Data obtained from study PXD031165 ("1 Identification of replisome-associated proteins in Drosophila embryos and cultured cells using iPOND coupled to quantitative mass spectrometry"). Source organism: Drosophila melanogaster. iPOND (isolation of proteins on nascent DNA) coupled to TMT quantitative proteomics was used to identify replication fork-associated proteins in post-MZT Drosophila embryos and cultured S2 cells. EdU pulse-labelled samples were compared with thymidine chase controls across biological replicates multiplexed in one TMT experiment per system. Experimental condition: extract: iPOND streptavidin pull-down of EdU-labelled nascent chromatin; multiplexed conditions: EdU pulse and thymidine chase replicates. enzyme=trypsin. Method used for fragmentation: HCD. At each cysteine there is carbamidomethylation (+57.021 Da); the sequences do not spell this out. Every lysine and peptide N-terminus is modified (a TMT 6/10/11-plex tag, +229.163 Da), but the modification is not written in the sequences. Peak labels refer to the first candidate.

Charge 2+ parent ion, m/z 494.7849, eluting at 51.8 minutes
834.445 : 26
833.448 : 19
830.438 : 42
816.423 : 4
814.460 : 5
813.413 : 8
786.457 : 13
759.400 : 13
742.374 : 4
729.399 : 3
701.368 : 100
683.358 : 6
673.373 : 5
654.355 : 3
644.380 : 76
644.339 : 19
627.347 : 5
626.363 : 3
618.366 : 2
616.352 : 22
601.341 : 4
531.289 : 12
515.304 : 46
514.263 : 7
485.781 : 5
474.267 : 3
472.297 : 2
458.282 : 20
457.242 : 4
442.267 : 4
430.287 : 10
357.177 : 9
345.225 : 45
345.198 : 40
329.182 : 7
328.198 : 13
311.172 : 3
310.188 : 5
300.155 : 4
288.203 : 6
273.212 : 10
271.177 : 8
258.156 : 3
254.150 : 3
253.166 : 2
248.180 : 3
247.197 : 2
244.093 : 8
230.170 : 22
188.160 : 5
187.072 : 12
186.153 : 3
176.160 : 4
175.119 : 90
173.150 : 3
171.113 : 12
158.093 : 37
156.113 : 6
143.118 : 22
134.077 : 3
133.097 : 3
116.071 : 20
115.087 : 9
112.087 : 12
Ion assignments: 175.119 y1 +R, 288.203 y2 +I, 345.225 y3 +G, 474.267 y4 +E, 531.289 y5 +G, 345.198 b1 +D, 458.282 b2 +L, 515.304 b3 +G, 701.368 b5 +EG, 158.093 y1-NH3, 271.177 y2-NH3, 328.198 y3-NH3, 457.242 y4-NH3, 514.263 y5-NH3, 626.363 y6-H2O, 627.347 y6-NH3, 683.358 b5-H2O, 430.287 a2, 673.373 a5, 485.781 p-H2O^2, 143.118 internal-LG-CO, 171.113 internal-LG, 187.072 internal-GE, 244.093 internal-GEG, 300.155 internal-LGE, 357.177 internal-LGEG, 112.087 imm. R-NH3, 230.170 intact tag
Leading candidate: DLGEGIR (prob. 65%); DIGEGIR (prob. 35%)